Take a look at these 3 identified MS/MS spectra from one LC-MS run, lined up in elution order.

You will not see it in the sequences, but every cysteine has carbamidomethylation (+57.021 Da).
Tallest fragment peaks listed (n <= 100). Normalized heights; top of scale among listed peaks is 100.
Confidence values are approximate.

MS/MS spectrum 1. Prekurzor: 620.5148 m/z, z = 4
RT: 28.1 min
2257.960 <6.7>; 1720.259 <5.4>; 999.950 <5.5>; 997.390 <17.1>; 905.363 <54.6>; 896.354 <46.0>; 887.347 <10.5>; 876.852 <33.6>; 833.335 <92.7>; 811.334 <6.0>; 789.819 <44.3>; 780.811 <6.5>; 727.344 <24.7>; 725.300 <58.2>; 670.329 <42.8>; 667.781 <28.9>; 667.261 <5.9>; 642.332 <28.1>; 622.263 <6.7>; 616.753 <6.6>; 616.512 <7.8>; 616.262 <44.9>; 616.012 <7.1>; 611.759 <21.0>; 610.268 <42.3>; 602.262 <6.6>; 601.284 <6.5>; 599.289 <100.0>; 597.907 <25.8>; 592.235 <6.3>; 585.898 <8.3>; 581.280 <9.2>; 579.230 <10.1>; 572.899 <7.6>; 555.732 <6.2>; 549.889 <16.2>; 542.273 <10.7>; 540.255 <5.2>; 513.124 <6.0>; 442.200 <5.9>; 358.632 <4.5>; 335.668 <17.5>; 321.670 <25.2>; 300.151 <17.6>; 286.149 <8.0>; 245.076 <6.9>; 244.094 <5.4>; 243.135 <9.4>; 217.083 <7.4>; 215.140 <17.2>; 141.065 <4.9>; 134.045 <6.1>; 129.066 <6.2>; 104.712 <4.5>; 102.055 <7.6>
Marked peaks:
ion	m/z
y1	134.05
y10 2+	610.27
y11 2+	667.78
y12 2+	725.30
y13 2+	789.82
y14 2+	833.34
y15 2+	876.85
y16 2+	905.36
b2	286.15
b6	542.27
b7	599.29
b7 2+	300.15
b8	670.33
b8 2+	335.67
b9	727.34
y13-H2O 2+	780.81
y16-H2O 2+	896.35
b7-H2O	581.28
b11-H2O 2+	442.20
a1	102.06
a8	642.33
precursor-H2O 4+	616.01
precursor-NH3 4+	616.26
internal-AG	129.07
internal-SE	217.08
internal-QD	244.09
internal-ED	245.08
precursor-NH3 4+ isotope	616.51
First choice: ERAAGGGAGSSEDDAQSRRDEQDD
Conf.: 90%
Precursor error: +2.5 ppm | Explained intensity: 75% | Protein match: Golgi phosphoprotein 3 (GOLPH3, Q9H4A6) | Stretches of unproven order: E1-R2, A3-G6, A15-D23

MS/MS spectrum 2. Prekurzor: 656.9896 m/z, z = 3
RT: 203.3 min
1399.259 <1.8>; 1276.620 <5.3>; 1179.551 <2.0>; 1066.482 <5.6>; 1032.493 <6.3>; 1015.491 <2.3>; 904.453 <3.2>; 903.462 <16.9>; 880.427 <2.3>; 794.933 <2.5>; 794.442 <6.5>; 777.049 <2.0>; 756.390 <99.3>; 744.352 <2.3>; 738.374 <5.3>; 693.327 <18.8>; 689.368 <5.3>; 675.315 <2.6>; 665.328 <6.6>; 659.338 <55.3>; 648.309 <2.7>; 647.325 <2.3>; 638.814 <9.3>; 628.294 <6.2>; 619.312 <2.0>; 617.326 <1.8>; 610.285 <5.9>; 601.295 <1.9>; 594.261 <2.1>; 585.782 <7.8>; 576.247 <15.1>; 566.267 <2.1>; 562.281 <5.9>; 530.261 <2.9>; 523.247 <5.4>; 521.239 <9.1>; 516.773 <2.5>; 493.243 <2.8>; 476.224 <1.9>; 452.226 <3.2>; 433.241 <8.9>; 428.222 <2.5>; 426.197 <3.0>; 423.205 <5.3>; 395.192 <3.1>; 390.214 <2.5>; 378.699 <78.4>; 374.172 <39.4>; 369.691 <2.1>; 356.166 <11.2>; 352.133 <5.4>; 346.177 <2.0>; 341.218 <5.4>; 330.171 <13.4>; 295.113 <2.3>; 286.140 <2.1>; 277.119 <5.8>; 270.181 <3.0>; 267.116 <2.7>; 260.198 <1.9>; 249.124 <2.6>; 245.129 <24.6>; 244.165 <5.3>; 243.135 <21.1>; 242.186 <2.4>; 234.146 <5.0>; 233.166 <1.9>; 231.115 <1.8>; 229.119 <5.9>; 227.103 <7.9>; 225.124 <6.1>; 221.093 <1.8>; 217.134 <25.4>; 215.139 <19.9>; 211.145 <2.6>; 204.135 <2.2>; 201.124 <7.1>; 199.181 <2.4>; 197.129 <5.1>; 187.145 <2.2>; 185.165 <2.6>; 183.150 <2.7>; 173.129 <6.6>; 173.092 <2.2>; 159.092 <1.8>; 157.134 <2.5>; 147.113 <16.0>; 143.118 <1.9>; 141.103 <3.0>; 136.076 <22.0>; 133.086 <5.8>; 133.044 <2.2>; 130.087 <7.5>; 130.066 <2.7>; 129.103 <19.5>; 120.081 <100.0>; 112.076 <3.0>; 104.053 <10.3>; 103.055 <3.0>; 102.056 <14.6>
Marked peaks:
ion	m/z
y1	147.11
y2	234.15
y4	433.24
y5	562.28
y6	659.34
y6 2+	330.17
y7	756.39
y7 2+	378.70
y8	903.46
y8 2+	452.23
y9	1032.49
y10	1179.55
y11	1276.62
y11 2+	638.81
b2	243.14
b3	374.17
b5	594.26
b6	693.33
b9	1066.48
y1-H2O	129.10
y1-NH3	130.09
y3-NH3 2+	173.09
y7-H2O	738.37
y7-H2O 2+	369.69
y9-NH3	1015.49
b2-H2O	225.12
b3-H2O	356.17
b5-H2O	576.25
b6-H2O	675.32
a1	102.06
a2	215.14
a3	346.18
a5	566.27
a6	665.33
internal-VP	197.13
internal-PF-CO	217.13
internal-YG	221.09
internal-PE	227.10
internal-PF	245.13
internal-FE-CO	249.12
internal-MY-CO	267.12
internal-FE	277.12
internal-MY	295.11
internal-MYG	352.13
internal-PPEA	395.19
internal-PEAQ	426.20
internal-PFEF	521.24
internal-PPEAQ	523.25
internal-PPEAQS	610.29
imm. M	104.05
imm. F	120.08
imm. Y	136.08
First choice: ELMYGVPFEFPPEAQSK
Conf.: 99%
Precursor error: +6.6 ppm | Explained intensity: 83% | Protein match: Pyruvate dehydrogenase E1 component subunit beta, mitochondrial (PDHB, P11177) | Stretches of unproven order: E1-L2, Y4-G5, A14-Q15

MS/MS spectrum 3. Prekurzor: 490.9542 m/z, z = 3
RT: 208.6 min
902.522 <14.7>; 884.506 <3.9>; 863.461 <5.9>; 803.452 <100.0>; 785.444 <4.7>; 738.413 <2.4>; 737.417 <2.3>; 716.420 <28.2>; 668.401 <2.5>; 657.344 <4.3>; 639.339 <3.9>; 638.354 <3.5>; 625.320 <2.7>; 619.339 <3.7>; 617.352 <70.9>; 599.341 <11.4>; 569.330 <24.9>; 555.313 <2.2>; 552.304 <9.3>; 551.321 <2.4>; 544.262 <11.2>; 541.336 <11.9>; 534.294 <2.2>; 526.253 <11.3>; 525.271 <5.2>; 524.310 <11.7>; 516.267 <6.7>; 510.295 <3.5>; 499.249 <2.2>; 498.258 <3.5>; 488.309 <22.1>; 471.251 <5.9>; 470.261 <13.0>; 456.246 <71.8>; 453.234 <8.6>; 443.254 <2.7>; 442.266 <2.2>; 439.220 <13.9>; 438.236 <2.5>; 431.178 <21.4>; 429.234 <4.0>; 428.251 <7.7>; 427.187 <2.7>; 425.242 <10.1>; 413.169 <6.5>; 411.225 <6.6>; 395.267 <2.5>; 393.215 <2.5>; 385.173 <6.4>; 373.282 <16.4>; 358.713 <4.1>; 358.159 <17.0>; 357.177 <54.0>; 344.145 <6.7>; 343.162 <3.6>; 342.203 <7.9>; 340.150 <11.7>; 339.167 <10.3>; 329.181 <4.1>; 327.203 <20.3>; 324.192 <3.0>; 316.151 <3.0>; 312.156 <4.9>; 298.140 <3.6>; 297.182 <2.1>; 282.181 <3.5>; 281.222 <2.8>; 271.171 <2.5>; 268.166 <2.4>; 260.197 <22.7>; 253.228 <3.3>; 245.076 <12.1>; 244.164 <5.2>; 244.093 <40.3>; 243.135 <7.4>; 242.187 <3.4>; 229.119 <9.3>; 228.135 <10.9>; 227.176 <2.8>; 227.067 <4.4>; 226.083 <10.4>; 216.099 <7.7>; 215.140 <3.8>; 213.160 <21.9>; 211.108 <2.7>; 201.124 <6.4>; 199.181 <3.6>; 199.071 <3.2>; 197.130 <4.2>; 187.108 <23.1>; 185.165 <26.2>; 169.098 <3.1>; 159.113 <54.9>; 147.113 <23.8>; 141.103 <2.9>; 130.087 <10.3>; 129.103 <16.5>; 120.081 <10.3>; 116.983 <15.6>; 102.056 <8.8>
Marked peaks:
ion	m/z
y1	147.11
y2	260.20
y3	373.28
y4	488.31
y5	617.35
y6	716.42
y6 2+	358.71
y7	803.45
y8	902.52
b2	213.16
b3	327.20
b4	456.25
b5	569.33
b6	668.40
y1-H2O	129.10
y1-NH3	130.09
y2-H2O	242.19
y5-H2O	599.34
y7-H2O	785.44
y8-H2O	884.51
y8-NH3 2+	443.25
b4-H2O	438.24
b4-NH3	439.22
b5-H2O	551.32
b5-NH3	552.30
b7-H2O	737.42
a2	185.17
a4	428.25
a5	541.34
internal-VS-CO	159.11
internal-VS-H2O	169.10
internal-VS	187.11
internal-LL-CO	199.18
internal-VE-CO	201.12
internal-VE-H2O	211.11
internal-EL-CO	215.14
internal-NE-CO	216.10
internal-NE-H2O	226.08
internal-ED-H2O	227.07
internal-LL	227.18
internal-LN	228.14
internal-VE	229.12
internal-EL	243.14
internal-NE	244.09
internal-ED	245.08
internal-SVE-H2O	298.14
internal-SVE	316.15
internal-ELV-H2O	324.19
internal-LNE-H2O	339.17
internal-EDL-H2O	340.15
internal-ELV	342.20
internal-VED	344.15
internal-LNE	357.18
internal-EDL	358.16
internal-ELVS	429.23
internal-SVED	431.18
internal-LNEL	470.26
imm. E	102.06
First choice: VLNELVSVEDLLK
Conf.: 99%
Precursor error: +4.5 ppm | Explained intensity: 82% | Protein match: Mitochondrial fission 1 protein (FIS1, Q9Y3D6) | Stretches of unproven order: V1-L2

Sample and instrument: The sample comes from Homo sapiens. Sample conditions: material: colorectal tissue, microdissected cells (FFPE); clinical group: adenoma. Fragmentation = HCD.